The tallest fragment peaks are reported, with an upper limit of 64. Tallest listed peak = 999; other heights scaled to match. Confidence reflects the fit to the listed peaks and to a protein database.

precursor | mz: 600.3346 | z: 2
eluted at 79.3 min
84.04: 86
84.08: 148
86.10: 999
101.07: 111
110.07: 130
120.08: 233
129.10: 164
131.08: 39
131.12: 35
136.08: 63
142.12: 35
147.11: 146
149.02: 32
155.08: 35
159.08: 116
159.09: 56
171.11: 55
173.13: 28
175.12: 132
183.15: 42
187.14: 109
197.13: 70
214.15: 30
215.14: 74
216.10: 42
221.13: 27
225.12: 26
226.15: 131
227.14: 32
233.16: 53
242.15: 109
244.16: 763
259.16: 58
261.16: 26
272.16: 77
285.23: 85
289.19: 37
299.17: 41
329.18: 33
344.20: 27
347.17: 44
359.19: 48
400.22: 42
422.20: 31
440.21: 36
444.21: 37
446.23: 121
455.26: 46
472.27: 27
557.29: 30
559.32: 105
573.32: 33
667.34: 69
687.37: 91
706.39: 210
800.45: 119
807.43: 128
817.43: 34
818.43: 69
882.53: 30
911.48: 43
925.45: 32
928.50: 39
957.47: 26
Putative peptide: TGLQLNTLDPK
Match confidence: high
PTMs: none
Monoisotopic mass: 1198.6558 Da
Precursor mass error: -0.9 ppm
Share of listed intensity explained: 64%
Backbone bonds with an ion: 9 of 10
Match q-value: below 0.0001
Neutral mass: 1198.655 Da
Marked peaks: 84.04 -> Q-NH3 immonium, 84.08 -> K-NH3 immonium, 86.10 -> L/I immonium, 101.07 -> Q immonium, 129.10 -> y1-H2O, 131.08 -> a2, 147.11 -> y1, 159.08 -> b2, 171.11 -> internal GL, 187.14 -> internal TL-CO, 197.13 -> internal TL-H2O, 214.15 -> internal LQ-CO, 215.14 -> internal TL, 216.10 -> internal NT, 226.15 -> y2-H2O, 227.14 -> y2-NH3, 242.15 -> internal LQ, 244.16 -> y2, 272.16 -> b3, 299.17 -> internal GLQ, 329.18 -> internal LNT, 359.19 -> y3, 400.22 -> b4, 444.21 -> internal NTLD, 472.27 -> y4, 573.32 -> y5, 687.37 -> y6, 800.45 -> y7, 911.48 -> y8-NH3, 928.50 -> y8

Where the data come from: This sample is of Schistosoma mansoni origin. Conditions of this sample: material: male posterior third (back end); time: adult, 45 days after mouse infection; sex: male. Proteolysis was carried out with trypsin.